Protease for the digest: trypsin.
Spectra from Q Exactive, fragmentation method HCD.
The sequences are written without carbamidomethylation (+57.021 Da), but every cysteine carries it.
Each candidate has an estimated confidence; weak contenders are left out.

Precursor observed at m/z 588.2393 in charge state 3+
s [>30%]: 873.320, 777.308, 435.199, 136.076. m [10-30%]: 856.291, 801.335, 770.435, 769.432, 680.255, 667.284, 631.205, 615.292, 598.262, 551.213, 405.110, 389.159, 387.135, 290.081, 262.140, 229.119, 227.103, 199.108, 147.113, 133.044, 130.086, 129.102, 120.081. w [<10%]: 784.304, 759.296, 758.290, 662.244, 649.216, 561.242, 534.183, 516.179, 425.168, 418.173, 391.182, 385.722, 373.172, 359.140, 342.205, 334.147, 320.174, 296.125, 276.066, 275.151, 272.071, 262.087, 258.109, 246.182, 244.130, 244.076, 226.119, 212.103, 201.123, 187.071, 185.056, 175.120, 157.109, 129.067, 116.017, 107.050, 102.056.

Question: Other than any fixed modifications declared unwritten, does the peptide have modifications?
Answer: No modifications to list.

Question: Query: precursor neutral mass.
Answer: Using (m/z − 1.00728) × 3, the mass is 1761.696 Da.

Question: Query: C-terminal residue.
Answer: Lysine, i.e. K.

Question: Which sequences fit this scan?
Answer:
* RYDYCDIPECEDK | 0.99

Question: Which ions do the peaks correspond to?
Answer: 873.320 -> b6, 435.199 -> b3, 777.308 -> y6, 136.076 -> immonium Y, 551.213 -> y4, 598.262 -> b4, 199.108 -> int(PE-CO), 129.102 -> y1-H2O, 147.113 -> y1, 133.044 -> immonium C(cam), 227.103 -> int(PE), 262.140 -> y2, 680.255 -> y5, 387.135 -> int(PEC), 405.110 -> int(CED), 229.119 -> int(DI), 389.159 -> y6++, 290.081 -> int(EC), 631.205 -> int(PECED), 856.291 -> b6-NH3, 130.086 -> y1-NH3, 516.179 -> int(PECE), 373.172 -> y3-H2O, 418.173 -> b3-NH3, 759.296 -> y6-H2O, 758.290 -> b5, 272.071 -> int(EC-H2O), 262.087 -> int(EC-CO), 662.244 -> y5-H2O, 201.123 -> int(DI-CO), 320.174 -> b2, 244.130 -> y2-H2O, 534.183 -> y4-NH3, 391.182 -> y3, 276.066 -> int(CD), 102.056 -> immonium E